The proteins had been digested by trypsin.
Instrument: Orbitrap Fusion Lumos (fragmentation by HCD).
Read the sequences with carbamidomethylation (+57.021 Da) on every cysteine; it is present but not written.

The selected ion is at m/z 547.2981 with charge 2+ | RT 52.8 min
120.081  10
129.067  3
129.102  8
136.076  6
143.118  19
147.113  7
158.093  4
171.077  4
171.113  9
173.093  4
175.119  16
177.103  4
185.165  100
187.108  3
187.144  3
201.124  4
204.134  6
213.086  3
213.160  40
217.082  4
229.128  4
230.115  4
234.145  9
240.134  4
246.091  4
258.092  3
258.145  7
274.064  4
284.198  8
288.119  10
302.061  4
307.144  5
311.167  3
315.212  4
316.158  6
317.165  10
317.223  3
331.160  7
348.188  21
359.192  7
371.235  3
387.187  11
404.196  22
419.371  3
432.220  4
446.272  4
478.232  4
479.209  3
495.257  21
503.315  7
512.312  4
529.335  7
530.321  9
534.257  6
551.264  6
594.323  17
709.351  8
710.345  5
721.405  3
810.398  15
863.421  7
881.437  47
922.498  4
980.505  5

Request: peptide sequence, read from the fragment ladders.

The 2+ precursor at m/z 547.2981 corresponds to a neutral mass of 1092.582 Da.

Stepping through the y ions from the C-terminus, beginning from water plus a proton (19.018):
y1 147.113: +128.095 = K
y2 234.145: +87.032 = S
y3 348.188: +114.043 = N
y4 495.257: +147.069 = F
y5 594.323: +99.066 = V
y6 709.351: +115.028 = D
y7 810.398: +101.047 = T
y8 881.437: +71.039 = A
y9 980.505: +99.068 = V
From the end of the y ladder to the whole peptide (MH+): 113.08 = L/I

b series read N-terminus first; origin at a proton (1.007):
b2 213.160: +212.153 = maybe L/I + V; order not shown
b3 284.198: +71.038 = A

The peptide matched here is LVATDVFNSK; its mass is calculated as 1092.582 Da. The mass differences alone cannot distinguish L from I.

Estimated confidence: 99%
Matched peaks:
y1: 147.113
y2: 234.145
y3: 348.188
y4: 495.257
y5: 594.323
y6: 709.351
y7: 810.398
y8: 881.437
y9: 980.505
b2: 213.160
b3: 284.198
y1-H2O: 129.102
y3-NH3: 331.160
y4-NH3: 478.232
y8-H2O: 863.421
y8-H2O++: 432.220
a2: 185.165
internal VA-CO: 143.118
internal VA: 171.113
internal AT: 173.093
internal TD: 217.082
internal ATD: 288.119
internal VATD: 387.187
immonium F: 120.081